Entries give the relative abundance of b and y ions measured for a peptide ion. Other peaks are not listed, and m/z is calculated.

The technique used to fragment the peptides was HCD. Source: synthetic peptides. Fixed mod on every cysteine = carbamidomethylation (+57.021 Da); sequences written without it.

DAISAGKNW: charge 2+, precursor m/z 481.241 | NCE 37
(187.0713 100) "b(2)+"
(205.0972 26) "y(1)+"
(300.1554 29) "b(3)+"
(319.1401 37) "y(2)+"
(387.1874 8) "b(4)+"
(447.2350 24) "y(3)+"
(504.2565 40) "y(4)+"
(515.2460 2) "b(6)+"
(575.2936 27) "y(5)+"
(662.3256 69) "y(6)+"
(757.3839 5) "b(8)+"
(775.4097 4) "y(7)+"

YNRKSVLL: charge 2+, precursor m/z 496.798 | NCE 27
(132.1019 8) "y(1)+"
(245.1860 30) "y(2)+"
(278.1135 3) "b(2)+"
(325.1745 2) "b(5)++"
(374.7086 20) "b(6)++"
(415.2664 5) "y(7)++"
(431.2507 100) "b(7)++"
(434.2146 4) "b(3)+"
(562.3096 8) "b(4)+"
(649.3416 7) "b(5)+"
(715.4825 2) "y(6)+"
(748.4100 30) "b(6)+"
(829.5254 2) "y(7)+"
(861.4941 8) "b(7)+"

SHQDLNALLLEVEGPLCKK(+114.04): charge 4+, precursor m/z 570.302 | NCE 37
(225.0982 19) "b(2)+"
(261.1557 25) "y(1)+"
(348.1590 8) "b(6)++"
(353.1568 13) "b(3)+"
(380.2127 20) "y(5)++"
(383.6776 21) "b(7)++"
(389.2507 34) "y(2)+"
(408.7234 8) "y(6)++"
(440.2196 6) "b(8)++"
(468.1837 25) "b(4)+"
(473.2448 6) "y(7)++"
(522.7789 5) "y(8)++"
(549.2814 45) "y(3)+"
(581.2678 20) "b(5)+"
(662.3654 13) "y(4)+"
(695.3107 45) "b(6)+"
(759.4182 41) "y(5)+"
(766.3478 100) "b(7)+"
(816.4396 65) "y(6)+"
(879.4319 49) "b(8)+"
(945.4822 33) "y(7)+"
(992.5160 17) "b(9)+"
(1044.5507 16) "y(8)+"
(1173.5933 7) "y(9)+"

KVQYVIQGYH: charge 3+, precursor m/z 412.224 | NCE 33
(156.0768 100) "y(1)+"
(228.1707 4) "b(2)+"
(309.1557 2) "y(5)++"
(319.1401 11) "y(2)+"
(356.2292 11) "b(3)+"
(376.1616 18) "y(3)+"
(504.2201 7) "y(4)+"
(519.2925 25) "b(4)+"
(617.3042 10) "y(5)+"
(618.3610 15) "b(5)+"
(731.4450 2) "b(6)+"

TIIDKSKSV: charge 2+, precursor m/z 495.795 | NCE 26
(118.0863 2) "y(1)+"
(205.1183 15) "y(2)+"
(215.1390 65) "b(2)+"
(328.2231 5) "b(3)+"
(333.2133 3) "y(3)+"
(388.7292 44) "y(7)++"
(393.7396 1) "b(7)++"
(420.2453 7) "y(4)+"
(437.2556 11) "b(8)++"
(443.2500 3) "b(4)+"
(445.2713 12) "y(8)++"
(548.3402 11) "y(5)+"
(571.3450 2) "b(5)+"
(658.3770 2) "b(6)+"
(663.3672 29) "y(6)+"
(776.4512 100) "y(7)+"
(786.4720 8) "b(7)+"
(873.5040 1) "b(8)+"
(889.5353 1) "y(8)+"

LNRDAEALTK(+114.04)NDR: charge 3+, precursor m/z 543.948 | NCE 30
(175.1190 14) "y(1)+"
(285.6534 1) "b(5)++"
(290.1459 5) "y(2)+"
(323.6670 8) "y(4)++"
(350.1747 9) "b(6)++"
(374.1908 37) "y(5)++"
(384.2354 1) "b(3)+"
(385.6932 14) "b(7)++"
(404.1888 34) "y(3)+"
(430.7329 18) "y(6)++"
(442.2352 3) "b(8)++"
(466.2514 4) "y(7)++"
(492.7591 7) "b(9)++"
(499.2623 5) "b(4)+"
(566.2913 1) "y(9)++"
(570.2994 9) "b(5)+"
(613.8280 2) "b(10)++"
(646.3267 48) "y(4)+"
(699.3420 44) "b(6)+"
(701.8553 2) "y(11)++"
(728.3630 2) "b(12)++"
(747.3744 100) "y(5)+"
(758.8768 14) "y(12)++"
(770.3792 94) "b(7)+"
(860.4584 17) "y(6)+"
(883.4632 31) "b(8)+"
(931.4955 7) "y(7)+"
(984.5109 6) "b(9)+"

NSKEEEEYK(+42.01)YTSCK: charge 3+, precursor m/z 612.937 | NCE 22
(147.1128 5) "y(1)+"
(202.0822 3) "b(2)+"
(307.1435 6) "y(2)+"
(329.6469 11) "y(5)++"
(359.1561 1) "b(6)++"
(394.1755 18) "y(3)+"
(414.6996 18) "y(6)++"
(423.6774 9) "b(7)++"
(495.2232 40) "y(4)+"
(496.2313 37) "y(7)++"
(505.2091 8) "b(8)++"
(560.7526 4) "y(8)++"
(588.2624 4) "b(5)+"
(590.2618 51) "b(9)++"
(658.2865 100) "y(5)+"
(671.7935 12) "b(10)++"
(717.3050 8) "b(6)+"
(722.3174 9) "b(11)++"
(818.3640 4) "y(12)++"
(828.3920 29) "y(6)+"
(845.8487 2) "b(13)++"
(846.3476 27) "b(7)+"
(861.8800 4) "y(13)++"
(991.4553 13) "y(7)+"
(1009.4109 13) "b(8)+"
(1179.5165 13) "b(9)+"